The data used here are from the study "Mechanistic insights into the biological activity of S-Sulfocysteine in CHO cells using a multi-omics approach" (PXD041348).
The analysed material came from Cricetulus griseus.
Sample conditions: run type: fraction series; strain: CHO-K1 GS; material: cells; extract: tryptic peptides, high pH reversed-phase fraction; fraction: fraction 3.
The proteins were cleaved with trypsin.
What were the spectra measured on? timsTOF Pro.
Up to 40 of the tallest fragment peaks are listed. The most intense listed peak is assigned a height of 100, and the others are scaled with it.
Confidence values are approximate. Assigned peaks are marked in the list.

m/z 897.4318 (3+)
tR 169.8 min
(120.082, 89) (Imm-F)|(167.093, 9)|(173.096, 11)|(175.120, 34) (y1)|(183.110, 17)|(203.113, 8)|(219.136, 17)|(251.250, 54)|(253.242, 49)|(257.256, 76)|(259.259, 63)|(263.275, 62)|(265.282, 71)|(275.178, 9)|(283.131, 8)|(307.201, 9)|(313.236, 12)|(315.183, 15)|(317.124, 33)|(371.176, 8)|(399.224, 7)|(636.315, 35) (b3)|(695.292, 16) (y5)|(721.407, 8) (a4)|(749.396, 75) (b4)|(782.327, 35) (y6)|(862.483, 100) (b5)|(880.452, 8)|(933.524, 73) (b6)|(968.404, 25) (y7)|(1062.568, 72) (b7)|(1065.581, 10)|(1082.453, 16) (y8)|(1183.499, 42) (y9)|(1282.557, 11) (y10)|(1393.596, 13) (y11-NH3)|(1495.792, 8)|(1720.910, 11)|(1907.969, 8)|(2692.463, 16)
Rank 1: [+304.2071]-SEDLIAEFAQVTNWSSC[+57.0215]C[+57.0215]LR
Estimated confidence: near certain, 99%
Runners-up: none close
Chemical formula: C109[13C]7H181N29[15N]2O38S2; Theoretical neutral mass: 2689.2801 Da; Mass error: -2.4 ppm; Matched intensity: 52%; Cleavages seen: 12 of 19; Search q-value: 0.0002; Protein: Aladin (Aaas, G3HV48); Position in protein: 136-155; Taxon: Cricetulus griseus; Observed mass: 2689.274 Da